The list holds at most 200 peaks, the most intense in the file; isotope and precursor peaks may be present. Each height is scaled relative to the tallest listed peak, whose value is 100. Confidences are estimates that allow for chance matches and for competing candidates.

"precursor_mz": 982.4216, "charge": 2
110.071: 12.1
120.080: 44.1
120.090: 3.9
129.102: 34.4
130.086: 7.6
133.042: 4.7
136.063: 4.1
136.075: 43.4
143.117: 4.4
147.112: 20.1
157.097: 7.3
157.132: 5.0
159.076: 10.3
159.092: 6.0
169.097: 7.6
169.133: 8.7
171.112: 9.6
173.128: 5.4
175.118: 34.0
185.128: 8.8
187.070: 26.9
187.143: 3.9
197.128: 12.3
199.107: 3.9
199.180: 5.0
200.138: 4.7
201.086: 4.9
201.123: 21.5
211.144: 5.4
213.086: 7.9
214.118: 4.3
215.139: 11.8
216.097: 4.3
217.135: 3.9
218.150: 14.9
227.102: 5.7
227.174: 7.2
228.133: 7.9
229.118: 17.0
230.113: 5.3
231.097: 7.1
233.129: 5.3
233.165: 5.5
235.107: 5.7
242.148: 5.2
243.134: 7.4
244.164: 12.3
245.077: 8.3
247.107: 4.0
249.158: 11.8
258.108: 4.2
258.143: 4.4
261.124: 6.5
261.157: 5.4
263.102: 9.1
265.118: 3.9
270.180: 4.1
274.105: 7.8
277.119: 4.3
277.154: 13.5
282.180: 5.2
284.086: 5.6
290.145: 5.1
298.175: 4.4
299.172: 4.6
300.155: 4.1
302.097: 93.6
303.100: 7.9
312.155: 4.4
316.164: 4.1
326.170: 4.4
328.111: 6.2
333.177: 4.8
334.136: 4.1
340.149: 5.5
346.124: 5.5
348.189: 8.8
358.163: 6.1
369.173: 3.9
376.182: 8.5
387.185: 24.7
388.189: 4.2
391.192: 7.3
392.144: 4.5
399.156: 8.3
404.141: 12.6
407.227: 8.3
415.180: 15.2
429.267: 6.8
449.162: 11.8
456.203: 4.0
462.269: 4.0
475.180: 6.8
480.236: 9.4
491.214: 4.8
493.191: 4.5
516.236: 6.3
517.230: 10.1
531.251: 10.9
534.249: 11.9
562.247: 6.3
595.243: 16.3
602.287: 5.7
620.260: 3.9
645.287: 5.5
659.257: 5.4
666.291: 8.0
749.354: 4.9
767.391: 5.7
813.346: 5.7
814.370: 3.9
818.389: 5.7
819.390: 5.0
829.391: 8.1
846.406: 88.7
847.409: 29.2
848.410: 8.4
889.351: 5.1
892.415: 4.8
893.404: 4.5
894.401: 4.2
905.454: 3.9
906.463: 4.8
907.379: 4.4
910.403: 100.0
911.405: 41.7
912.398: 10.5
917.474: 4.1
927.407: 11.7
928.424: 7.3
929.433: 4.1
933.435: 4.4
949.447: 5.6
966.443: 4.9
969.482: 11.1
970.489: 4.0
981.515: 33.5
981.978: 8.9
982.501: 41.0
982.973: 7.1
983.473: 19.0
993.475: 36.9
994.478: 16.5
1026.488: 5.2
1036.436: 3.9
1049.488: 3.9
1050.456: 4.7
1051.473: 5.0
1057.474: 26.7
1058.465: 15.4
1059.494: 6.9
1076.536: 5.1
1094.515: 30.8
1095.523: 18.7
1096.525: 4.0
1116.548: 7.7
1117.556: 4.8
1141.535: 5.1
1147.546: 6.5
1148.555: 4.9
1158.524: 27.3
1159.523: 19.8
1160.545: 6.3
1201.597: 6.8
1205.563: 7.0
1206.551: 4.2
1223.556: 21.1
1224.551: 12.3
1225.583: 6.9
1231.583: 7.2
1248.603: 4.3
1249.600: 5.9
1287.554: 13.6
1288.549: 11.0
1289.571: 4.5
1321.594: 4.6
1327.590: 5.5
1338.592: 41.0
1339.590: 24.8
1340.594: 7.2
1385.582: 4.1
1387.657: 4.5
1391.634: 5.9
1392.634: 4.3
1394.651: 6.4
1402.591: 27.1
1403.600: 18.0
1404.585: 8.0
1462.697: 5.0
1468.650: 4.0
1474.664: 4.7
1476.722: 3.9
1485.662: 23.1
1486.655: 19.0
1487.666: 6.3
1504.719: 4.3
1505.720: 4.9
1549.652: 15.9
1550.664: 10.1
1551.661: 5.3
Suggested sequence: GEDLFDETFPFAGM(ox)TDR, near certain, 99%
PTMs: oxidation on M14; Calculated mass: 1962.8306 Da; Precursor mass error: -1.0 ppm; Share of listed intensity explained: 50%; Backbone bonds with an ion: 14 of 16; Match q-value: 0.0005; Cleavage: one end was not made by the enzyme; Order not fixed by the main ion series: G1-E2, G13-M14
Matched peaks: 120.080 immonium F, 159.076 a2, 175.118 y1, 187.070 b2, 274.105 a3, 284.086 b3-H2O, 290.145 y2, 302.097 b3, 303.100 b3 13C, 316.164 internal PFA, 328.111 internal DET-H2O, 346.124 internal DET, 376.182 internal DLF, 387.185 a4, 388.189 a4 13C, 391.192 y3, 392.144 internal FDE, 415.180 b4, 491.214 internal DLFD, 493.191 internal FDET, 531.251 y5-CH4SO, 562.247 b5, 595.243 y5, 602.287 y6-CH4SO, 659.257 b6-H2O, 666.291 y6, 749.354 y7-CH4SO, 813.346 y7, 846.406 y8-CH4SO, 847.409 y8-CH4SO 13C, 848.410 y8-CH4SO 13C2, 889.351 b8-H2O, 910.403 y8, 911.405 y8 13C, 993.475 y9-CH4SO, 994.478 y9-CH4SO 13C, 1057.474 y9, 1094.515 y10-CH4SO, 1095.523 y10-CH4SO 13C, 1096.525 y10-CH4SO 13C2, 1158.524 y10, 1159.523 y10 13C, 1223.556 y11-CH4SO, 1224.551 y11-CH4SO 13C, 1287.554 y11, 1288.549 y11 13C, 1338.592 y12-CH4SO, 1339.590 y12-CH4SO 13C, 1340.594 y12-CH4SO 13C2, 1402.591 y12, 1403.600 y12 13C, 1485.662 y13-CH4SO, 1486.655 y13-CH4SO 13C, 1487.666 y13-CH4SO 13C2, 1549.652 y13, 1550.664 y13 13C, 1551.661 y13 13C2

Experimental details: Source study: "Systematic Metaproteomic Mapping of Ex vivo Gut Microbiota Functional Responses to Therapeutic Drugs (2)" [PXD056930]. Experimental condition: organism: human gut metagenome; material: feces (ex vivo cultured gut microbiota). The proteins had been digested by trypsin. Fragmentation: HCD; instrument: Orbitrap Exploris 480.